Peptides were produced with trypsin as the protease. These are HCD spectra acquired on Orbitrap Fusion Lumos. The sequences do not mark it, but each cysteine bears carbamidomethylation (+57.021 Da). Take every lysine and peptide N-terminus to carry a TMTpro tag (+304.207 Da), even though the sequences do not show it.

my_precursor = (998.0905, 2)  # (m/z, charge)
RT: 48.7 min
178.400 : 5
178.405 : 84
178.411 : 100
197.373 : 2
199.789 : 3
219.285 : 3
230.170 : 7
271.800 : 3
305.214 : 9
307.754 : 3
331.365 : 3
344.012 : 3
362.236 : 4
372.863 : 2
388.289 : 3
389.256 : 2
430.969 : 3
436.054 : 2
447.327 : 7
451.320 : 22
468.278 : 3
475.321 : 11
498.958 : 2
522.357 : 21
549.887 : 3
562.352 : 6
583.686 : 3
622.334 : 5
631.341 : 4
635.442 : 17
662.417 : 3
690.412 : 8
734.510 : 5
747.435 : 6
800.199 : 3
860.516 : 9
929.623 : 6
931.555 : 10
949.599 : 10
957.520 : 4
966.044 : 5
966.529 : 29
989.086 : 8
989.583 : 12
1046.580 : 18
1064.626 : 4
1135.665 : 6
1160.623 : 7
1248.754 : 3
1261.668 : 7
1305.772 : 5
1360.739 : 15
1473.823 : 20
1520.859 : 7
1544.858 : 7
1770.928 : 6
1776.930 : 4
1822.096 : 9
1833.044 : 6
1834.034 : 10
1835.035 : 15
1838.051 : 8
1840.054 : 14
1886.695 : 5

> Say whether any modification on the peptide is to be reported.
No modification to report.

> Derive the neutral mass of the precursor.
Evaluating 2 × (m/z − 1.00728) gives 1994.166 Da.

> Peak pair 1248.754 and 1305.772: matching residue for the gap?
The match is glycine (G): gap 57.018, residue mass 57.021.

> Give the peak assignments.
451.320 -> y1, 522.357 -> y2, 635.442 -> y3, 734.510 -> y4, 949.599 -> y6, 1064.626 -> y7, 1135.665 -> y8, 1248.754 -> y9, 1305.772 -> y10, 1520.859 -> y12, 362.236 -> b1, 475.321 -> b2, 562.352 -> b3, 690.412 -> b4, 747.435 -> b5, 860.516 -> b6, 931.555 -> b7, 1046.580 -> b8, 1160.623 -> b9, 1261.668 -> b10, 1360.739 -> b11, 1473.823 -> b12, 1544.858 -> b13, 447.327 -> a2, 662.417 -> a4, 989.086 -> p-H2O++, 989.583 -> p-NH3++, 305.214 -> intact tag

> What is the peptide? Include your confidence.
* GISQGLADNTVIAK (almost certain)

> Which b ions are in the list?
b1, b2, b3, b4, b5, b6, b7, b8, b9, b10, b11, b12 and b13.

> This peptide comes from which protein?
Threonine--tRNA ligase 1, cytoplasmic (TARS1, P26639), residues 108 to 121.